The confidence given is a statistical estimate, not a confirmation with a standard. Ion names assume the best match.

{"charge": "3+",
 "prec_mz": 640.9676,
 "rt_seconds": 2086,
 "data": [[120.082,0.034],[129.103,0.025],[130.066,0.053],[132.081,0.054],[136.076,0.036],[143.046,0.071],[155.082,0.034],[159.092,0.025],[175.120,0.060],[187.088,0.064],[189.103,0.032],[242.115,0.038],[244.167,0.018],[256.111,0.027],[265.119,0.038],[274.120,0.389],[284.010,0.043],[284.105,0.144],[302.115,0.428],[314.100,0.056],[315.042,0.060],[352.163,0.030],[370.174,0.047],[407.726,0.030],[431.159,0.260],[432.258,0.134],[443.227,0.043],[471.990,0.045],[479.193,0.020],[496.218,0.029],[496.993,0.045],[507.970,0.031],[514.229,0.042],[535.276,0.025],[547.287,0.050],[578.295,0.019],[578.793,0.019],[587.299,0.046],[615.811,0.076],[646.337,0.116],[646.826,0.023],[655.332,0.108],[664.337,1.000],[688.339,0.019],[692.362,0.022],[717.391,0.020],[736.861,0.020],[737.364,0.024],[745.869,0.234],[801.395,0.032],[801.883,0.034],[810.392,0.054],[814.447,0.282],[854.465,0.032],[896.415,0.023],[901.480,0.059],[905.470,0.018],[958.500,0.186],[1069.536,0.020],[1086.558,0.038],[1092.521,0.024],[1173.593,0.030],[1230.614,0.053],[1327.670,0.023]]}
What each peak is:
136.076 Y immonium
155.082 int PG
159.092 W immonium
175.120 y1+
242.115 int PGS
274.120 a2+
284.105 b2-H2O+
302.115 b2+
370.174 int PGSQ
407.726 y7++
431.159 b3+
432.258 y3+
479.193 int WEY
514.229 int PGSQGS
547.287 y4+
578.295 y11-H2O++
578.793 y11-H2O++ 13C
587.299 y11++
615.811 y12++
655.332 y13-H2O++
664.337 y13++
717.391 y6+
736.861 y14-H2O++
737.364 y14-H2O++ 13C
745.869 y14++
801.883 y15-NH3++
810.392 y15++
814.447 y7+
901.480 y8+
958.500 y9+
1069.536 y10-NH3+
1086.558 y10+
1173.593 y11+
1230.614 y12+
1327.670 y13+
Assignment: DWEYPGSQGSPAVDKER
P(correct): 0.99
Mods: none | Formula: C83H121N23O30 | Matched intensity: 78% | Cleavages seen: 13 of 16 | From protein: Chitotriosidase-1 (CHIT1, Q13231) | Location: 138-154 | Precursor neutral mass: 1919.881 Da | Order not shown by the fragments: D1-W2, A12-V13, K15-E16

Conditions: Organism of origin: Homo sapiens. Fragmentation used: HCD.